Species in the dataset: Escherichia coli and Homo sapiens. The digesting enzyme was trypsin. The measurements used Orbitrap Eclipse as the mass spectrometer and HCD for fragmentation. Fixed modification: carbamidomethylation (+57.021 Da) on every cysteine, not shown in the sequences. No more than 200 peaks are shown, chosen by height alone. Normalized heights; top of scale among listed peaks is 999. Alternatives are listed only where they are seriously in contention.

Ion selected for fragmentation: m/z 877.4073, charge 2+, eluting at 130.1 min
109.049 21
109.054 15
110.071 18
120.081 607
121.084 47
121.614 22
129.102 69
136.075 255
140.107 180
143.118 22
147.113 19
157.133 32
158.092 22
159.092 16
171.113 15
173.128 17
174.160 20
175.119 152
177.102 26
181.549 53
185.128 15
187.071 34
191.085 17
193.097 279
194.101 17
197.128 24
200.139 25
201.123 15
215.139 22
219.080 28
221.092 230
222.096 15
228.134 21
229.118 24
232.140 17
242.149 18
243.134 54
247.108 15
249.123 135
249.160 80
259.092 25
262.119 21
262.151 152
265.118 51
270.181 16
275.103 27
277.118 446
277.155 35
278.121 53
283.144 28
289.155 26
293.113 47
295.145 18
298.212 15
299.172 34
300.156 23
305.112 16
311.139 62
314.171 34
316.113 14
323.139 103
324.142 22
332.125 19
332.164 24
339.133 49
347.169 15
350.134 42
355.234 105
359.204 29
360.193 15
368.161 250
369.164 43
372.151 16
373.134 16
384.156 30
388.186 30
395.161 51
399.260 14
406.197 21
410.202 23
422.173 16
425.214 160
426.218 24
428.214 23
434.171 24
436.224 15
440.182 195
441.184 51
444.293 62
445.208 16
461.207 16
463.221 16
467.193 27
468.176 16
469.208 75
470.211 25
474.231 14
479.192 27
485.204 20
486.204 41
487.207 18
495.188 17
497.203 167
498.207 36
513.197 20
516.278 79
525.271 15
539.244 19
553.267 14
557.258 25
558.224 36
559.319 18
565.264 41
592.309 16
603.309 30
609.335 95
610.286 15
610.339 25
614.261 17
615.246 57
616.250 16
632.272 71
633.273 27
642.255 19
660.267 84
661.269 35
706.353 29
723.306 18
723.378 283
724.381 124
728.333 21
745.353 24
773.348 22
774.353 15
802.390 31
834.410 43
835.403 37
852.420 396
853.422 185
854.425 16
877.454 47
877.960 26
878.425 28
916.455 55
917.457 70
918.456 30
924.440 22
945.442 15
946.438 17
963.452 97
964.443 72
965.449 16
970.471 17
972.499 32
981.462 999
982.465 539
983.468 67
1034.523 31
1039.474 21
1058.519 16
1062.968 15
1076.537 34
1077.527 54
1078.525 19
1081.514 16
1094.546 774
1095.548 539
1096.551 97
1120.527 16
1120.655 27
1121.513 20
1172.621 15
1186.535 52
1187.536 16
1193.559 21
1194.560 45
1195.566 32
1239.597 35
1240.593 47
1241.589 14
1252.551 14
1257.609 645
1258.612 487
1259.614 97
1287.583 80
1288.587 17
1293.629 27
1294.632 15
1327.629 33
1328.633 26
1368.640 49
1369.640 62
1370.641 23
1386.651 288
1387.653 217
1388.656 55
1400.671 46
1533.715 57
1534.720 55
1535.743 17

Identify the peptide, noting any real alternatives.
GYFEYIEENK(+56.03)YSR [probable, 90%]

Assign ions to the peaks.
F immonium (120.081), F immonium isotope (121.084), Y immonium (136.075), y1-17 (158.092), y1 (175.119), a2 (193.097), a2 isotope (194.101), IE-28 internal (215.139), b2 (221.092), b2 isotope (222.096), IE internal (243.134), FE-28 internal (249.123), YI-28 internal (249.160), EE internal (259.092), y2 (262.151), EY-28 internal (265.118), EY-18 internal (275.103), FE internal (277.118), YI internal (277.155), FE internal isotope (278.121), YF-28 internal (283.144), EY internal (293.113), NK(+56.03) internal (299.172), YF internal (311.139), b3 (368.161), b3 isotope (369.164), EEN internal (373.134), EYI-18 internal (388.186), EYI internal (406.197), ENK(+56.03)-18 internal (410.202), YFE-18 internal (422.173), y3 (425.214), y3 isotope (426.218), ENK(+56.03) internal (428.214), YFE internal (440.182), YFE internal isotope (441.184), a4 (469.208), a4 isotope (470.211), b4-18 (479.192), b4 (497.203), b4 isotope (498.207), FEYI internal (553.267), EENK(+56.03) internal (557.258), y4-17 (592.309), y4 (609.335), y4 isotope (610.339), a5 (632.272), a5 isotope (633.273), b5-18 (642.255), b5 (660.267), b5 isotope (661.269), y5-17 (706.353), y5 (723.378), y5 isotope (724.381), a6 (745.353), b6 (773.348), b6 isotope (774.353), y6-18 (834.410), y6 (852.420), y6 isotope (853.422), y6 2nd isotope (854.425), y7-18 (963.452), y7-17 (964.443), y7-17 isotope (965.449), y7 (981.462), y7 isotope (982.465), y7 2nd isotope (983.468), y8-18 (1076.537), y8-17 (1077.527), y8-17 isotope (1078.525), y8 (1094.546), y8 isotope (1095.548), y8 2nd isotope (1096.551), y9-18 (1239.597), y9-17 (1240.593), y9-17 isotope (1241.589), y9 (1257.609), y9 isotope (1258.612), y9 2nd isotope (1259.614), y10-18 (1368.640), y10-18 isotope (1369.640), y10-18 2nd isotope (1370.641), y10 (1386.651), y10 isotope (1387.653), y10 2nd isotope (1388.656), y11 (1533.715), y11 isotope (1534.720)

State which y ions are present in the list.
y1, y2, y3, y4, y5, y6, y7, y8, y9, y10 and y11.